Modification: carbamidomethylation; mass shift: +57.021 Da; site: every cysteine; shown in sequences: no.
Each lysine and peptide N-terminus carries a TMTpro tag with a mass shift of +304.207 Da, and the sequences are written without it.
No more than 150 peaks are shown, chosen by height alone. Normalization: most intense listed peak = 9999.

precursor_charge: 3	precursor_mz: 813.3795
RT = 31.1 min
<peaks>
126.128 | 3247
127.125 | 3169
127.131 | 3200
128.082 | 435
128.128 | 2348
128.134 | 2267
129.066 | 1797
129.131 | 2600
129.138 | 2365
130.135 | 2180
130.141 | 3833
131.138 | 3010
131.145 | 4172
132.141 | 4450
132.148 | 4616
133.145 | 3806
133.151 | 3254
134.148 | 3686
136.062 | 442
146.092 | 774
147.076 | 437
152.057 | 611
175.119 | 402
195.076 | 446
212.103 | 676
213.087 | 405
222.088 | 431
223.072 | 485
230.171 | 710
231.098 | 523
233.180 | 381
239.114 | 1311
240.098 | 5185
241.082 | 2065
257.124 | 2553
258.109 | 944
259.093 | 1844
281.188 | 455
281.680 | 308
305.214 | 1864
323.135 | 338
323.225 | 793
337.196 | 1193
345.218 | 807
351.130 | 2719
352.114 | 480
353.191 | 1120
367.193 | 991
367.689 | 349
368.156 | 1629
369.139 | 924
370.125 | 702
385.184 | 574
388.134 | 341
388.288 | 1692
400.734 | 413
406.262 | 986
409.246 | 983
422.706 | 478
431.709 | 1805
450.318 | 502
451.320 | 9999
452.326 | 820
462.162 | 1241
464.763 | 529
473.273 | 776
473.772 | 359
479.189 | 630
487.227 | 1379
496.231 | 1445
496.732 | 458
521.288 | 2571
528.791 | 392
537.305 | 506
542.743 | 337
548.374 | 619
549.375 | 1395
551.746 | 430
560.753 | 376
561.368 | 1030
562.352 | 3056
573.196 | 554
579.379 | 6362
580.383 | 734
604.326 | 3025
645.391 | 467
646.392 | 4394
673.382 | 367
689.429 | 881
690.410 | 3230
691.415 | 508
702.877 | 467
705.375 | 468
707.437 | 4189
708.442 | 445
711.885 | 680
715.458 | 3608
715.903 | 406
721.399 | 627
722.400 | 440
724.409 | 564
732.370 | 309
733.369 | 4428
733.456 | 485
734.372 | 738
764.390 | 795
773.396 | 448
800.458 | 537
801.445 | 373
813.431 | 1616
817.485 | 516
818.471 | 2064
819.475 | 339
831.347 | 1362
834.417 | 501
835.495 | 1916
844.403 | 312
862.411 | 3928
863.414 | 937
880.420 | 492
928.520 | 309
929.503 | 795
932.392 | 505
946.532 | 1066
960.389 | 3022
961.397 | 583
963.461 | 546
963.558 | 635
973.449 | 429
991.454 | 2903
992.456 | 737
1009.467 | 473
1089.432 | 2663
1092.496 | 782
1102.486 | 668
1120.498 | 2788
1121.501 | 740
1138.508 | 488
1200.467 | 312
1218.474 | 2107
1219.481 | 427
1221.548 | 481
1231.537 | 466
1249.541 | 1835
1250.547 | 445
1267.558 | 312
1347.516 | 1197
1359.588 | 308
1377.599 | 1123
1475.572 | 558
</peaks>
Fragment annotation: 451.320: y1 +K; 579.379: y2 +Q; 707.437: y3 +Q; 835.495: y4 +Q; 963.558: y5 +Q; 406.262: b1 +T; 521.288: b2 +D; 831.347: b4 +T[Phospho]E; 960.389: b5 +E; 1089.432: b6 +E; 1218.474: b7 +E; 1347.516: b8 +E; 1475.572: b9 +Q; 561.368: y2-18; 562.352: y2-17; 281.680: y2-17^2; 689.429: y3-18; 690.410: y3-17; 817.485: y4-18; 818.471: y4-17; 946.532: y5-17; 604.326: b3-98; 733.369: b4-98; 862.411: b5-98; 991.454: b6-98; 1120.498: b7-98; 1200.467: b7-18; 1249.541: b8-98; 1377.599: b9-98; 932.392: a5; 231.098: int. EE-28; 240.098: int. EQ-18; 241.082: int. EE-18; 257.124: int. QQ; 258.109: int. EQ; 259.093: int. EE; 370.125: int. EEE-18; 385.184: int. QQQ; 388.134: int. EEE; 305.214: whole tag; 126.128: reporter ion; 127.125: reporter ion; 127.131: reporter ion; 128.128: reporter ion; 128.134: reporter ion; 129.131: reporter ion; 129.138: reporter ion; 130.135: reporter ion; 130.141: reporter ion; 131.138: reporter ion; 131.145: reporter ion; 132.141: reporter ion; 132.148: reporter ion; 133.145: reporter ion; 133.151: reporter ion; 134.148: reporter ion; 452.326: y1 isotope; 580.383: y2 isotope; 691.415: y3-17 isotope; 708.442: y3 isotope; 734.372: b4-98 isotope; 819.475: y4-17 isotope; 863.414: b5-98 isotope; 961.397: b5 isotope; 992.456: b6-98 isotope; 1121.501: b7-98 isotope; 1219.481: b7 isotope; 1250.547: b8-98 isotope
Candidates:
  TDT[Phospho]EEEEEQQQQQK | very strong
PTMs: phosphorylation on T3
Calculated mass: 2437.1143 Da
Error: +1.0 ppm
Share of listed intensity explained: 70%
Cleavages seen: 12 of 13
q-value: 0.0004
Protein's organism: Homo sapiens
Order taken from the database: T3-E4

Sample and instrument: Derived from Homo sapiens. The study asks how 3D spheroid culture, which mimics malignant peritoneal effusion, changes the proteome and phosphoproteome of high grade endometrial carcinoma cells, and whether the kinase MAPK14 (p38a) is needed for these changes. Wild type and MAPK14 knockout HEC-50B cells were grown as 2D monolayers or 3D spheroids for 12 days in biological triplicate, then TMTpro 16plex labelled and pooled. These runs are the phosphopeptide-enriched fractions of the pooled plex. The sample: strain: HEC-50B; material: cells; time: 12 days culture; extract: phosphopeptides (Fe-NTA enrichment); mixed conditions: wild type and MAPK14 knockout, 2D monolayer and 3D spheroid; fraction: 2. Cleaved with trypsin. Spectra were acquired by HCD fragmentation; the instrument was Orbitrap Exploris 480.